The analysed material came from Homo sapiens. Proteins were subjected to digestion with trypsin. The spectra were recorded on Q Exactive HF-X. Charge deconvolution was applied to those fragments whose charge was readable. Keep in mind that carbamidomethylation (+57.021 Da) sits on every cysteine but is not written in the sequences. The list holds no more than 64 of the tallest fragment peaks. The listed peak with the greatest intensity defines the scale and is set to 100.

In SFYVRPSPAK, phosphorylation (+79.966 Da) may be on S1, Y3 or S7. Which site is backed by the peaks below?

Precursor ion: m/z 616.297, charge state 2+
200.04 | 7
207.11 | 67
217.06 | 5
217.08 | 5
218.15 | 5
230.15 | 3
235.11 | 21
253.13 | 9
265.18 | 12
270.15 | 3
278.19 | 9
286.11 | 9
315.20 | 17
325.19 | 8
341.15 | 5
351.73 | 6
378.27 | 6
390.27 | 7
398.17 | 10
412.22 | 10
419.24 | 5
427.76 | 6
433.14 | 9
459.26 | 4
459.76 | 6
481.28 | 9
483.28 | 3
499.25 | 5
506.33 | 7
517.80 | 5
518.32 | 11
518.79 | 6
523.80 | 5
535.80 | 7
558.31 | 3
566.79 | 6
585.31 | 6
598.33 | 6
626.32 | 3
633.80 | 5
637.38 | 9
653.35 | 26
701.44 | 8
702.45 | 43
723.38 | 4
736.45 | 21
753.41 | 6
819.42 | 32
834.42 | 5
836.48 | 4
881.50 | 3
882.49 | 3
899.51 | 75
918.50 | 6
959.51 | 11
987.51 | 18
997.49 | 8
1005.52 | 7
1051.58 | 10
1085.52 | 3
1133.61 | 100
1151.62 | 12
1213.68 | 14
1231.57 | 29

Position of the modification: S7. Written out: SFYVRPS[Phospho]PAK. When tested against b3 at 398.17, b5 at 653.35 and y7 at 834.42, the placement at S7 holds and the placement at Y3 does not. b2 at 235.11, b3 at 398.17 and b5 at 653.35 can be explained by S7 but not by S1.

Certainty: 99%
Fragment matches:
m/z 207.11: a2
m/z 218.15: y2
m/z 235.11: b2
m/z 315.20: y3
m/z 398.17: b3
m/z 419.24: internal-YVR
m/z 481.28: y5-98
m/z 499.25: y8^2
m/z 523.80: y9-98^2
m/z 637.38: y6-98
m/z 653.35: b5
m/z 736.45: y7-98
m/z 819.42: b7-98
m/z 834.42: y7
m/z 899.51: y8-98
m/z 987.51: b9-98
m/z 997.49: y8